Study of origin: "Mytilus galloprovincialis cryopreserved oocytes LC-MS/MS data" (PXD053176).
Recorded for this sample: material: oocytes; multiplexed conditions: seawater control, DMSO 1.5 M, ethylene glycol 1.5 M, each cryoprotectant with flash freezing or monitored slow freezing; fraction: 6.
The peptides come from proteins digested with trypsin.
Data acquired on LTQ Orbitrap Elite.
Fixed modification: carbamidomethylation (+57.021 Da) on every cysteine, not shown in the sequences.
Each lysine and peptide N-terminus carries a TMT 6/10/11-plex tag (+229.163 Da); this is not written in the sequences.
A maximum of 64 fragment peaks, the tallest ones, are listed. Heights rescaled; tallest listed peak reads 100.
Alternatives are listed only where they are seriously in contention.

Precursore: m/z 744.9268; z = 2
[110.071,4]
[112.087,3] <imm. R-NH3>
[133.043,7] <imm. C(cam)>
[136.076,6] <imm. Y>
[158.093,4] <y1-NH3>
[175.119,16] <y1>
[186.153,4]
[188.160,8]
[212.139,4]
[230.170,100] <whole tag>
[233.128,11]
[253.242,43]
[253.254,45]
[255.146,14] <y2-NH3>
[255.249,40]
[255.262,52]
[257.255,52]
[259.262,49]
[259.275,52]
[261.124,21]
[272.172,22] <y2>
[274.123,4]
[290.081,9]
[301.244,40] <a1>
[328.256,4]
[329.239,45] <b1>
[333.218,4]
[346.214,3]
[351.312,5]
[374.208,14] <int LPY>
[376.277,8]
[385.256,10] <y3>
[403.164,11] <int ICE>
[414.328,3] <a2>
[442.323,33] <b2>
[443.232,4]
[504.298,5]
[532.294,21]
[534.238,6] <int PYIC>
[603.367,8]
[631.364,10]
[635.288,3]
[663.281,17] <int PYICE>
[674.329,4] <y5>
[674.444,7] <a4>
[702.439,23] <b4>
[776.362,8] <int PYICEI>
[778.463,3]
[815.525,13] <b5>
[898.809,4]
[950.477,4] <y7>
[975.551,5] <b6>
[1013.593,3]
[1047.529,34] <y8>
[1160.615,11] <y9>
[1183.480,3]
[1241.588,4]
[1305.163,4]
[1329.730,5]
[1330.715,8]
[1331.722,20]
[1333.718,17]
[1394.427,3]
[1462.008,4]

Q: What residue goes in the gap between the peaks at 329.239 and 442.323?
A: The gap equals 113.084 and corresponds to leucine or isoleucine (L/I), which has a residue mass of 113.084.

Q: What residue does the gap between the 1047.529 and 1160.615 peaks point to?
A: The residue mass of leucine or isoleucine (L/I) is 113.084, which matches the gap of 113.086.

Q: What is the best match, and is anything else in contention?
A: VLPYICEIPR
How sure: almost certain, 99%

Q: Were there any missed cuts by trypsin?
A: None were missed.